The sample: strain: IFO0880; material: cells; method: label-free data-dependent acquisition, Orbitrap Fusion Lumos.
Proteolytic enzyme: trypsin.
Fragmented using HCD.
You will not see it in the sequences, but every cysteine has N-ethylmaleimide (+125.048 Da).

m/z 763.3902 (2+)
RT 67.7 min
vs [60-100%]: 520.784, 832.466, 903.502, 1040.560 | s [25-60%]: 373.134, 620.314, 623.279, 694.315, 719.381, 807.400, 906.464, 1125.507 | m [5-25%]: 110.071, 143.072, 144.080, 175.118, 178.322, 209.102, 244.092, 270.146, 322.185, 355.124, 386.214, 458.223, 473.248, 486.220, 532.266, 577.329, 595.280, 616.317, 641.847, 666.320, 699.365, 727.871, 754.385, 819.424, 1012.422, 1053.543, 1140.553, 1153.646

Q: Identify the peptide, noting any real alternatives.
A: AGDEIHALVFSPNR
Confidence: confident, 99%

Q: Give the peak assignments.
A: 903.502: y8, 1040.560: y9, 832.466: y7, 520.784: y9++, 620.314: y5, 719.381: y6, 694.315: b7, 807.400: b8, 623.279: b6, 373.134: b4, 906.464: b9, 473.248: y4, 754.385: p-H2O++, 458.223: a5, 1053.543: b10, 386.214: y3, 666.320: a7, 595.280: a6, 486.220: b5, 209.102: HA internal, 110.071: immonium H, 577.329: y10++, 641.847: y11++, 727.871: y13++, 1153.646: y10, 1140.553: b11, 699.365: y12++, 244.092: b3, 355.124: b4-H2O, 322.185: IHA internal, 175.118: y1

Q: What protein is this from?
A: RHTO0S09e03620g1_1 (RHTO0S_09e03620g, A0A061BBT9, Rhodotorula toruloides), residues 232 to 245 (shared; other genes: 2).

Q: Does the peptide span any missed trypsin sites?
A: No missed cleavages.